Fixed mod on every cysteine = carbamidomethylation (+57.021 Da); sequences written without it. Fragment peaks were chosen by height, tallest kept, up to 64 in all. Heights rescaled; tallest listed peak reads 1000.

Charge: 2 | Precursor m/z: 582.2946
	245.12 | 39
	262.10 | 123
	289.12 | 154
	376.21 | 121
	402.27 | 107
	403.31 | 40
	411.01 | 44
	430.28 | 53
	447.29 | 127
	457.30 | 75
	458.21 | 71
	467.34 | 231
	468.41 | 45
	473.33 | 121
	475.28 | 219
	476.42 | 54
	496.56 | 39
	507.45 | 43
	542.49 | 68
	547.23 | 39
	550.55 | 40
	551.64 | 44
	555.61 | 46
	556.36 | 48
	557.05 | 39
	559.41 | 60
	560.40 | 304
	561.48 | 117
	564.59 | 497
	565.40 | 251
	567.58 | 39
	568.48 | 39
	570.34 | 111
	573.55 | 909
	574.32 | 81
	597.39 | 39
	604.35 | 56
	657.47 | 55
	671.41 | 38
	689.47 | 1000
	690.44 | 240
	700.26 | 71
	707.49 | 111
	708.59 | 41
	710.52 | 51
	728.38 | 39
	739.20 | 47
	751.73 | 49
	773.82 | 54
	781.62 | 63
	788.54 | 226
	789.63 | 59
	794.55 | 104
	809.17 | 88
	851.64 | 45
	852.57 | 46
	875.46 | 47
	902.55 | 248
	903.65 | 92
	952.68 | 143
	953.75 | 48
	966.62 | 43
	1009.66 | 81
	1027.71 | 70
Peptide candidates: {"FNNVESAINR": 0.99}
Formula: C49H78N16O17 | Theoretical neutral mass: 1162.5731 Da | Mass error: +1.3 ppm | Matched intensity: 58% | Bond coverage: 7 of 9 | Organism: Staphylococcus aureus | Observed mass: 1162.575 Da
Peak labels: 245.12 b2-NH3 | 262.10 b2 | 289.12 y2 | 376.21 b3 | 402.27 y3 | 403.31 y3 M+1 | 447.29 a4 | 457.30 b4-H2O | 473.33 y4 | 475.28 b4 | 476.42 b4 M+1 | 560.40 y5 | 561.48 y5 M+1 | 573.55 prec-H2O++ | 604.35 b5 | 671.41 y6-H2O | 689.47 y6 | 690.44 y6 M+1 | 788.54 y7 | 789.63 y7 M+1 | 875.46 b8 | 902.55 y8 | 903.65 y8 M+1

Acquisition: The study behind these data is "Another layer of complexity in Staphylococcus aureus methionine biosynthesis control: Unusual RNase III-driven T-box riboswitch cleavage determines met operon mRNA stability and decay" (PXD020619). The sample analysed here came from Staphylococcus aureus subsp. aureus str. Newman. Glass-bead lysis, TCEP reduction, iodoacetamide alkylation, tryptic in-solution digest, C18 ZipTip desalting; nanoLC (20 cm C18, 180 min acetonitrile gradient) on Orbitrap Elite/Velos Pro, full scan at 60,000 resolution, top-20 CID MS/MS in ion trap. The protein sample was treated with trypsin for digestion. The experiment used CID for fragmentation. Fragment masses are of low resolution, good to about 0.5 m/z.